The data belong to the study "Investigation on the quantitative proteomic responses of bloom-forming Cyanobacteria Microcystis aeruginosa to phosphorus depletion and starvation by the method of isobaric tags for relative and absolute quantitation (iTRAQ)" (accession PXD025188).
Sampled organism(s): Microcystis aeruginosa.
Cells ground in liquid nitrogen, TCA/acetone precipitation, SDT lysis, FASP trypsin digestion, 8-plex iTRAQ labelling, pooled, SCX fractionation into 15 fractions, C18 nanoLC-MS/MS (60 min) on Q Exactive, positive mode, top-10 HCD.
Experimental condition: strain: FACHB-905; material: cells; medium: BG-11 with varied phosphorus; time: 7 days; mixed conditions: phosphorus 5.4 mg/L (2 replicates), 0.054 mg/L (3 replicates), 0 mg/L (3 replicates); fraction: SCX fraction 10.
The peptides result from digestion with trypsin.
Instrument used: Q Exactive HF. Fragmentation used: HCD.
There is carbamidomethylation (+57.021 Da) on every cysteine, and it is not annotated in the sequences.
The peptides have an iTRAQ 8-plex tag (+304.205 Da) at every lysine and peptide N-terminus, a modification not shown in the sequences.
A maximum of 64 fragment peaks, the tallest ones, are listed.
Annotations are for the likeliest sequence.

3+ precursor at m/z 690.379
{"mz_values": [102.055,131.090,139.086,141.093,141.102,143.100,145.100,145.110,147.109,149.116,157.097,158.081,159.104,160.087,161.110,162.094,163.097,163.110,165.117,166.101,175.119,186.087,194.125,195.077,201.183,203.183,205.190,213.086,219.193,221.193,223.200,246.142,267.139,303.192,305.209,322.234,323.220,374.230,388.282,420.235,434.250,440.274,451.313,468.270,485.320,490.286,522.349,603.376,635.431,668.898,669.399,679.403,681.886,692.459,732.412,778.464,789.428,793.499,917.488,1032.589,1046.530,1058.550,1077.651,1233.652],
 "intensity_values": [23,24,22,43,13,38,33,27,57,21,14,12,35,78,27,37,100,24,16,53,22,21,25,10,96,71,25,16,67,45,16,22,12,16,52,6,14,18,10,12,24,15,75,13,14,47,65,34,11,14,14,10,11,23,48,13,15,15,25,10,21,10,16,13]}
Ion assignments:
* 451.31 = y1 +K
* 522.35 = y2 +A
* 635.43 = y3 +I
* 692.46 = y4 +G
* 793.50 = y5 +T
* 490.29 = b2 +GQ
* 732.41 = b4 +IE
* 789.43 = b5 +G
* 917.49 = b6 +Q
* 1046.53 = b7 +E
* 102.06 = imm. E
* 305.21 = whole tag
Candidate: GQIEGQETETGIAK
Estimated confidence: 99%
Theoretical neutral mass: 2068.1262 Da; Explained intensity: 23%; Backbone bonds with an ion: 10 of 13; Source protein: Elongation factor G (fus, B0JSE1); Position in protein: 616-629; Taxon: Microcystis aeruginosa; Precursor neutral mass: 2068.115 Da